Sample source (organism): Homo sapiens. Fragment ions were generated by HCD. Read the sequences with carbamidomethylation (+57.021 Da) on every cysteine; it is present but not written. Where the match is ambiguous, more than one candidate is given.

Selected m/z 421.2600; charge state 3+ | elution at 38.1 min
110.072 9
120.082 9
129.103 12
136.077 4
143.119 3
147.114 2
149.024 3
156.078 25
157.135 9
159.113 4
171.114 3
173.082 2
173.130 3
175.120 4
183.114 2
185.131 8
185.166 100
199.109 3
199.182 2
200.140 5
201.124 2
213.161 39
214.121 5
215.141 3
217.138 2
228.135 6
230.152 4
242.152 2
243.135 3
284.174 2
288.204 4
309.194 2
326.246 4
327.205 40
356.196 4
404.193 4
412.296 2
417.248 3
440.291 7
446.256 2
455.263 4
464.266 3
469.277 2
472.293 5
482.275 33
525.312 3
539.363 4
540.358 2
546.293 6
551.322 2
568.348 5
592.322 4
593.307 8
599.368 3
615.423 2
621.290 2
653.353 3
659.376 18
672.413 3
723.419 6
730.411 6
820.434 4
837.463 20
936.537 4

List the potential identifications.
LVIVNLQPTKH
How sure: 0.99
Other possibilities: none found

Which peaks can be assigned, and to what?
Imm-H: 110.072
y1: 156.078
int. PT-CO: 171.114
a2: 185.166
int. PT: 199.109
int. NL-CO: 200.140
b2: 213.161
int. VN: 214.121
int. NL: 228.135
int. TK: 230.152
int. LQ: 242.152
y2: 284.174
b3: 326.246
int. IVN: 327.205
int. NLQ: 356.196
int. IVNL: 440.291
int. VNLQ: 455.263
y4-H2O: 464.266
y4: 482.275
y9(2+): 525.312
b5: 539.363
y5-H2O: 592.322
y5-NH3: 593.307
y6: 723.419
y7-NH3: 820.434
y7: 837.463
y8: 936.537

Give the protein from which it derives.
NAD-dependent protein deacylase sirtuin-6 (SIRT6, Q8N6T7), residues 236 to 246.

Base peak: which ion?
That peak, m/z 185.166, is a2: the first 2 residues (LV), charge 1+, minus CO.